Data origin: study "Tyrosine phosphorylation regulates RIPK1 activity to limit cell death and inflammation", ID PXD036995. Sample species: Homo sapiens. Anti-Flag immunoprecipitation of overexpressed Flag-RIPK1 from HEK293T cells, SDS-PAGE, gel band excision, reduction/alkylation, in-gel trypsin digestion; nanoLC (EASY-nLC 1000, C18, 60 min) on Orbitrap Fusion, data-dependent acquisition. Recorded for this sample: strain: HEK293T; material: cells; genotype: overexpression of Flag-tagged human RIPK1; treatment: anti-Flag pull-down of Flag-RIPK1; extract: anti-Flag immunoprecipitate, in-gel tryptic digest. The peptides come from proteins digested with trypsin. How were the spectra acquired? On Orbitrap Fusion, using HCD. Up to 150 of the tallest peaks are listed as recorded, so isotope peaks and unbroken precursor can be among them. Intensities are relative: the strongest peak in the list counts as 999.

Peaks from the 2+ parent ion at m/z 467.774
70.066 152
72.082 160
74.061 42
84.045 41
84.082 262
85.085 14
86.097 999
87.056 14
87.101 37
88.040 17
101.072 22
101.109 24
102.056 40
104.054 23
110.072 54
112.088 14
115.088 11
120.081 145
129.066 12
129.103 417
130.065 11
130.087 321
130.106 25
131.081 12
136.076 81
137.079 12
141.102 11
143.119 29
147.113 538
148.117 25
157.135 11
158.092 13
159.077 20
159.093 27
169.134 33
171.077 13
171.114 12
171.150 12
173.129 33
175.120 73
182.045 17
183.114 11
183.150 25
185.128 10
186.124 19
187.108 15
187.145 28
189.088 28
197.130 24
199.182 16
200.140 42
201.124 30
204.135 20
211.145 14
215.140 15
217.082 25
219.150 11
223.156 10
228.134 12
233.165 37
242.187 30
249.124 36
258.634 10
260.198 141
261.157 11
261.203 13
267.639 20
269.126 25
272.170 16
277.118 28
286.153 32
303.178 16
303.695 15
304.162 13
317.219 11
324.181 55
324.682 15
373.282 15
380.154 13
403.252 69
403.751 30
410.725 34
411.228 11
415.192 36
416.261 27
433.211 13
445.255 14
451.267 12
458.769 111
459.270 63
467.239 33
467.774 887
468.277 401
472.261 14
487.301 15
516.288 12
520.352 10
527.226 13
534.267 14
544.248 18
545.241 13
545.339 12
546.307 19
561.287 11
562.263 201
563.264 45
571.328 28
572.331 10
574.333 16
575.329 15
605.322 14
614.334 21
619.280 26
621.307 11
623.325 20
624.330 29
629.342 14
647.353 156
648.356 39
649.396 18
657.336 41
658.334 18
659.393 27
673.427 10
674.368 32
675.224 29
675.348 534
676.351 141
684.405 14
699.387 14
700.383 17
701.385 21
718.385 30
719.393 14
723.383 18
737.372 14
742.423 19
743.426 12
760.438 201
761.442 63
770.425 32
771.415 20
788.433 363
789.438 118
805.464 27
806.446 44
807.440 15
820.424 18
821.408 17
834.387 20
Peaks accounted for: 147.113 is y1 +K | 260.198 is y2 +L | 373.282 is y3 +L | 520.352 is y4 +F | 649.396 is y5 +E | 403.252 is y6++ +R | 286.153 is b2 +ER | 415.192 is b3 +E | 562.263 is b4 +F | 675.348 is b5 +L | 788.433 is b6 +L | 129.103 is y1-H2O | 130.087 is y1-NH3 | 242.187 is y2-H2O | 269.126 is b2-NH3 | 544.248 is b4-H2O | 545.241 is b4-NH3 | 657.336 is b5-H2O | 770.425 is b6-H2O | 771.415 is b6-NH3 | 102.056 is a1 | 534.267 is a4 | 647.353 is a5 | 760.438 is a6 | 458.769 is precursor-H2O++ | 467.774 is precursor++ | 249.124 is int. EF-CO | 277.118 is int. EF | 546.307 is int. REFL | 84.045 is imm(E-H2O) | 84.082 is imm(K-NH3) | 86.097 is imm(L/I) | 101.109 is imm(K) | 112.088 is imm(R-NH3) | 120.081 is imm(F) | 85.085 is imm(K-NH3) isotope | 87.101 is imm(L/I) isotope | 130.106 is y1-H2O isotope | 148.117 is y1 isotope | 261.203 is y2 isotope | 403.751 is y6++ isotope | 459.270 is precursor-H2O++ isotope | 468.277 is precursor++ isotope | 563.264 is b4 isotope | 648.356 is a5 isotope | 658.334 is b5-H2O isotope | 676.351 is b5 isotope | 761.442 is a6 isotope | 789.438 is b6 isotope
Best candidate: EREFLLK
Posterior probability: 0.98
Runners-up: n/a
Elemental formula: C43H71N11O12
Theoretical neutral mass: 933.5284 Da
Explained intensity: 75%
Cleavages seen: 6 of 6
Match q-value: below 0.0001
Order not fixed by the main ion series: none